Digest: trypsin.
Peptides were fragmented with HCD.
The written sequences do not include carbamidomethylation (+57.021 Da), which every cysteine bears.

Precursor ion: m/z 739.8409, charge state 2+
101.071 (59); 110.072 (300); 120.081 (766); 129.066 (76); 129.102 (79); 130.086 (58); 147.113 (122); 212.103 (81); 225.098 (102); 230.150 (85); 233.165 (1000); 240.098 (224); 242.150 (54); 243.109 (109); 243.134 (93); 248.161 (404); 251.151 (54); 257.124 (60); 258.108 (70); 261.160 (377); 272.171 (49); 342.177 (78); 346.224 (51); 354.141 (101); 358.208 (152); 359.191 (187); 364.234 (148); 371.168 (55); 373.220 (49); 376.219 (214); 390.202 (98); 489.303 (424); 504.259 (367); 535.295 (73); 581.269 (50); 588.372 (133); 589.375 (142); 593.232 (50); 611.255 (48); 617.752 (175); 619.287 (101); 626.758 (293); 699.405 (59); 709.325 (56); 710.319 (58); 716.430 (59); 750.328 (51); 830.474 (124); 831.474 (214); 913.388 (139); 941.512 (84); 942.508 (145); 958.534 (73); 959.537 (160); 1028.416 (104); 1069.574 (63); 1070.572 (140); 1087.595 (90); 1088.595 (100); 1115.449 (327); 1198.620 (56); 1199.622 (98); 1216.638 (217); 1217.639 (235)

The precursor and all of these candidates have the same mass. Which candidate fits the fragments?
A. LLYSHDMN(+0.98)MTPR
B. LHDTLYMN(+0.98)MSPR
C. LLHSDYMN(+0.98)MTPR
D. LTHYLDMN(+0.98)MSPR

LLHSDYMN(+0.98)MTPR, option C. Count the b and y ions that match: 6 for A, 2 for B, 10 for C and 1 for D.

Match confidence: confident
Fragment matches:
y2	272.171
y3	373.220
y4	504.259
y5	619.287
y6	750.328
y7	913.388
y8	1028.416
y9	1115.449
y10++	626.758
b3	364.234
y10-H2O++	617.752
b3-H2O	346.224
Imm-H	110.072